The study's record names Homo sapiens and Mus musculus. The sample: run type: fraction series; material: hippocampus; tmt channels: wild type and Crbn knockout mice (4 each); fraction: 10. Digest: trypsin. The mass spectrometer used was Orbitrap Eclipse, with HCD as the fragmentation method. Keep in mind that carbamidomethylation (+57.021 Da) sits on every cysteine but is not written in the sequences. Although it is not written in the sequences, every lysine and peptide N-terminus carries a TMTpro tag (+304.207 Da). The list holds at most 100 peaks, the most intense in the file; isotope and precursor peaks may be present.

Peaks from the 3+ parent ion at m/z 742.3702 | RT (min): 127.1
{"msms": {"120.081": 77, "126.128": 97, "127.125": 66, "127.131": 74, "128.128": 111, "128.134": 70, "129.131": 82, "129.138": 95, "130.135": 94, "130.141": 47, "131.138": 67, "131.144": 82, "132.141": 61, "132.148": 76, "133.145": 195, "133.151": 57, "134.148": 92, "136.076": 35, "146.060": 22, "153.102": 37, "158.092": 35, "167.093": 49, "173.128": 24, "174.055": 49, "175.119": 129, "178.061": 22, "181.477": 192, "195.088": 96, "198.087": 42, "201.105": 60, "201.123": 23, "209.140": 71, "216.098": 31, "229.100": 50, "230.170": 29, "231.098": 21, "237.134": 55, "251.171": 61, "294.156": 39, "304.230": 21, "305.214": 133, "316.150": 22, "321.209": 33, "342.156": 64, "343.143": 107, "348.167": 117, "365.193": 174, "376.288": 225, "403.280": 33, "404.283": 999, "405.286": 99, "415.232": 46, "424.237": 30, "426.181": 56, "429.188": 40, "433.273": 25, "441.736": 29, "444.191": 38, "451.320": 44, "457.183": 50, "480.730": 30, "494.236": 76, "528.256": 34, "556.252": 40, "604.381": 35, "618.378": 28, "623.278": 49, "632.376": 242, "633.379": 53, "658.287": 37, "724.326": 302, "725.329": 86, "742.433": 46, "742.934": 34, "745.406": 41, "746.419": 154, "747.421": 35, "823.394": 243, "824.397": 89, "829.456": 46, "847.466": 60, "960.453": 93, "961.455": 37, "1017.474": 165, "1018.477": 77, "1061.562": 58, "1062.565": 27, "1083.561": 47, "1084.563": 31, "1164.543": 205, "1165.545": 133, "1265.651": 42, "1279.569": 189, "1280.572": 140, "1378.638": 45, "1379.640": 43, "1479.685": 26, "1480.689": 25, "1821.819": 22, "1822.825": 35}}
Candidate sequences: {"VPMNTVDFGHVTEEW[Trp->Kynurenin]R": "90%"}
PTMs: oxidation to kynurenine on W15; Elemental formula: C92[13C]7H150N24[15N]2O30S; Calculated monoisotopic mass: 2224.0907 Da; Precursor mass error: -0.9 ppm; Bonds covered: 14 of 15; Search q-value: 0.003; Stretches of unproven order: P2-M3
Assigned peaks: y1 175.12; y2 365.19; y3 494.24; y4 623.28; y5 724.33; y6 823.39; y7 960.45; y7^2+ 480.73; y8 1017.47; y9 1164.54; y10 1279.57; y11 1378.64; y12 1479.69; y15 1821.82; b1 404.28; b3 632.38; b4 746.42; b5 847.47; b7 1061.56; b9 1265.65; y1-NH3 158.09; y2-NH3 348.17; b5-H2O 829.46; a1 376.29; a3 604.38; internal GH-CO 167.09; internal TV-CO 173.13; internal GH 195.09; internal NT-H2O 198.09; internal PM-CO 201.11; internal TV 201.12; internal HV-CO 209.14; internal NT 216.10; internal PM 229.10; internal TE 231.10; internal HV 237.13; internal GHV 294.16; internal TVD 316.15; internal FGH 342.16; internal PMN 343.14; internal PMNT 444.19; internal DFGH 457.18; internal PMNTVD 658.29; immonium F 120.08; cleaved tag 305.21; tag reporter 126.13; tag reporter 127.13; tag reporter 127.13; tag reporter 128.13; tag reporter 128.13; tag reporter 129.13; tag reporter 129.14; tag reporter 130.14; tag reporter 130.14; tag reporter 131.14; tag reporter 131.14; tag reporter 132.14; tag reporter 132.15; tag reporter 133.15; tag reporter 133.15; tag reporter 134.15; b1 13C 405.29; b3 13C 633.38; y5 13C 725.33; b4 13C 747.42; y6 13C 824.40; y7 13C 961.46; y8 13C 1018.48; b7 13C 1062.57; y9 13C 1165.55; y10 13C 1280.57; y11 13C 1379.64; y12 13C 1480.69; y15 13C 1822.83